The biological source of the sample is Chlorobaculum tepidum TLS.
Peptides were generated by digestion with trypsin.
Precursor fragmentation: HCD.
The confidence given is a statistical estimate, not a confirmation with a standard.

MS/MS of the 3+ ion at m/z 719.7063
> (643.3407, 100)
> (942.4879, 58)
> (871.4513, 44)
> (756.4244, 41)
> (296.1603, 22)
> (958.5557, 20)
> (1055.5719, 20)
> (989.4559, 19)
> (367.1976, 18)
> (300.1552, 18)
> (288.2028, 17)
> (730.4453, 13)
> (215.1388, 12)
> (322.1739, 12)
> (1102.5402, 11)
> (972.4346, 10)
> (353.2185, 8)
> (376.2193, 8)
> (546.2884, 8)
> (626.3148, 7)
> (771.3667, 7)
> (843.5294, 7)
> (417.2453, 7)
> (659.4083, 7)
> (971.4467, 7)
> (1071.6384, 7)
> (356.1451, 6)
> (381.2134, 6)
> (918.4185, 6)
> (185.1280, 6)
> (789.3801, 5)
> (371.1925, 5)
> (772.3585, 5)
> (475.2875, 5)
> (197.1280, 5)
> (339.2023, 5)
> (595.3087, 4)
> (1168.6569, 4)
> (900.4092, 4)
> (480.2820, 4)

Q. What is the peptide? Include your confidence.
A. EIGVENFEALIADIPEEIR (99%)

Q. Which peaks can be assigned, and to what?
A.
288.20 y2
417.25 y3
546.29 y4
643.34 y5
322.17 y5++
756.42 y6
871.45 y7
942.49 y8
1055.57 y9
1168.66 y10
300.16 b3
789.38 b7
918.42 b8
989.46 b9
1102.54 b10
626.31 y5-NH3
381.21 b4-H2O
771.37 b7-H2O
900.41 b8-H2O
971.45 b9-H2O
972.43 b9-NH3
215.14 a2
185.13 internal-AL
356.15 internal-PEE

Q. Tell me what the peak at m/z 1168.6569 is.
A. m/z 1168.6569, ion y10, the last 10 residues (LIADIPEEIR), charge 1+.

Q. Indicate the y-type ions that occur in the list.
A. y2, y3, y4, y5, y6, y7, y8, y9 and y10.